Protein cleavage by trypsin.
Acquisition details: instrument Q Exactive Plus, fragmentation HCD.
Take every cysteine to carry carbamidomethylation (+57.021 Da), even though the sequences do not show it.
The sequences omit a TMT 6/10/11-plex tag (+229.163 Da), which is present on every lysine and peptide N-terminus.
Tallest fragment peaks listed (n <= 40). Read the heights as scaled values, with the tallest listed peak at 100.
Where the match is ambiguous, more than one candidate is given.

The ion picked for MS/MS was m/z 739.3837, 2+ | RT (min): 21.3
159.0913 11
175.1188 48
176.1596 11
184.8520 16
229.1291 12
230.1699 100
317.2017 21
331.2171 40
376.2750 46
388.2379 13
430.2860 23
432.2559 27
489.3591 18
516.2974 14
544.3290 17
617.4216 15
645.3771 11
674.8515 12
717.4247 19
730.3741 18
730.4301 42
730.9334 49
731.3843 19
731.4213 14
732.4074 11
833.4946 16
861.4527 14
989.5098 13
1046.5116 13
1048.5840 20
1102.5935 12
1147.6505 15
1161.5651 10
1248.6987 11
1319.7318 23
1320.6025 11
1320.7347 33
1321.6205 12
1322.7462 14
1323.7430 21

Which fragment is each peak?
230.1699 is intact tag, 175.1188 is y1, 432.2559 is y4, 317.2017 is b1, 731.3843 is b5, 730.3741 is p-H2O^2, 516.2974 is b3, 1046.5116 is b7, 388.2379 is b2, 229.1291 is y2-NH3, 159.0913 is immonium W, 1161.5651 is y10

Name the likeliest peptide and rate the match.
SAQSQWESVAR - 0.99
Looks chimeric with: TVNTSEQLK/2 at m/z 739.44, with 376.2750 is y1, 430.2860 is b2, 489.3591 is y2, 544.3290 is b3, 617.4216 is y3, 645.3771 is b4, 732.4074 is b5, 833.4946 is y5, 861.4527 is b6, 989.5098 is b7, 1048.5840 is y7, 1102.5935 is b8, 1147.6505 is y8